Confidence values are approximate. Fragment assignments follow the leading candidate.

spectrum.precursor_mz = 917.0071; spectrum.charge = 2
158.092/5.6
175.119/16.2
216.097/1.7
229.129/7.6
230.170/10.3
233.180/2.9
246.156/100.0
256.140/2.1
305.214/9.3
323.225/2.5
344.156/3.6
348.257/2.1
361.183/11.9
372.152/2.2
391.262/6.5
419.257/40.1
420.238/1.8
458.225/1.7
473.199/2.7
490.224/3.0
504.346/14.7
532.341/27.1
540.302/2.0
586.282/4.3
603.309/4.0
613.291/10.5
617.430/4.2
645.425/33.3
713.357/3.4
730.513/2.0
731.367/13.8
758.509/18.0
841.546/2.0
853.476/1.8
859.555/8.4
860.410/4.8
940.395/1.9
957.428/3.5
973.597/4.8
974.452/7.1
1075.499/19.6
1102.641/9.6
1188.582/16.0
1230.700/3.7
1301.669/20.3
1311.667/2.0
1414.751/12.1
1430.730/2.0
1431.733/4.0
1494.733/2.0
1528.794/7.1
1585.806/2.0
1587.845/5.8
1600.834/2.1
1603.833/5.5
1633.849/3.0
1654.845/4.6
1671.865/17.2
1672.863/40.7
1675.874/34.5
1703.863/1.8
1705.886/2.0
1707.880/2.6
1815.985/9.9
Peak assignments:
175.119 y(1) +R
246.156 y(2) +A
361.183 y(3) +N[Deamidated]
490.224 y(4) +E
603.309 y(5) +L
731.367 y(6) +Q
860.410 y(7) +E
974.452 y(8) +N
1075.499 y(9) +T
1188.582 y(10) +L
1301.669 y(11) +L
1414.751 y(12) +I
419.257 b(1) +[TMTpro]-N
532.341 b(2) +I
645.425 b(3) +L
758.509 b(4) +L
859.555 b(5) +T
973.597 b(6) +N
1102.641 b(7) +E
1230.700 b(8) +Q
1587.845 b(11) +LEN[Deamidated]
158.092 y(1)-NH3
229.129 y(2)-NH3
344.156 y(3)-NH3
473.199 y(4)-NH3
586.282 y(5)-NH3
713.357 y(6)-H2O
957.428 y(8)-NH3
841.546 b(5)-H2O
391.262 a(1)
504.346 a(2)
617.430 a(3)
730.513 a(4)
216.097 int. TN
372.152 int. NEQ
458.225 int. LTNE
305.214 intact tag
Leading candidate: [TMTpro]-NILLTNEQLEN[Deamidated]AR (secure)
Modifications: a TMTpro tag on the N-terminus and deamidation on N11
Calculated monoisotopic mass: 1831.9964 Da
Matched intensity: 72%
Backbone bonds with an ion: 12 of 12
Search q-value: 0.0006
Neutral mass: 1832.000 Da

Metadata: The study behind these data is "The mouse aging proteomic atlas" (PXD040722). Biological source: Mus musculus. Conditions of this sample: strain: C57BL/6J; genotype: wild type; mixed in run: ages 6, 15, 24 and 30 months. Proteins were digested with trypsin. Mass spectrometer used: Orbitrap Fusion Lumos.